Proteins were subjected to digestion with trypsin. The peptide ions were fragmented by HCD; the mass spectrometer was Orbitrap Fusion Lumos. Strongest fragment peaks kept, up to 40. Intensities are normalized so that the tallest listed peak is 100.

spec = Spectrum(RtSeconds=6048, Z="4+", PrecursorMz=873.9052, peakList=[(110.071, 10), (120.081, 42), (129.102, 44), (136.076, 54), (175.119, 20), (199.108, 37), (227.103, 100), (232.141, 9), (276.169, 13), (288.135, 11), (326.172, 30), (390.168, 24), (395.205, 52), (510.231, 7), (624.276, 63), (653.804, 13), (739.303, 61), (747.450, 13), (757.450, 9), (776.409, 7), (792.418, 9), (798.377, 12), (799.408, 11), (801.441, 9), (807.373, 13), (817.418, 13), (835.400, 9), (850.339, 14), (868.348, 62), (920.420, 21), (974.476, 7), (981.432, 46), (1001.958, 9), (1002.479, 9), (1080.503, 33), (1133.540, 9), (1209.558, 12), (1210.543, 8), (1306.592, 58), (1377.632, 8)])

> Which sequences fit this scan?
EGIKDGATM(ox)KTFC(cam)GTPEYLAPEVLEDNDYGR
Probability: 99%
Lower-ranked matches: none

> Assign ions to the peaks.
175.119 (y1); 232.141 (y2); 395.205 (y3); 510.231 (y4); 624.276 (y5); 739.303 (y6); 868.348 (y7); 981.432 (y8); 1080.503 (y9); 1306.592 (y11); 653.804 (y11++); 1377.632 (y12); 807.373 (b15++); 920.420 (b17++); 1001.958 (b18++); 850.339 (y7-H2O); 1133.540 (b21-H2O++); 199.108 (int. TP); 227.103 (int. PE); 326.172 (int. PEV); 390.168 (int. PEY); 120.081 (imm(F)); 136.076 (imm(Y))

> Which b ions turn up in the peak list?
b15, b17 and b18.

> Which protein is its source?
RAC-alpha serine/threonine-protein kinase (AKT1, P31749), residues 298 to 328.

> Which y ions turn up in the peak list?
y1, y2, y3, y4, y5, y6, y7, y8, y9, y11 and y12.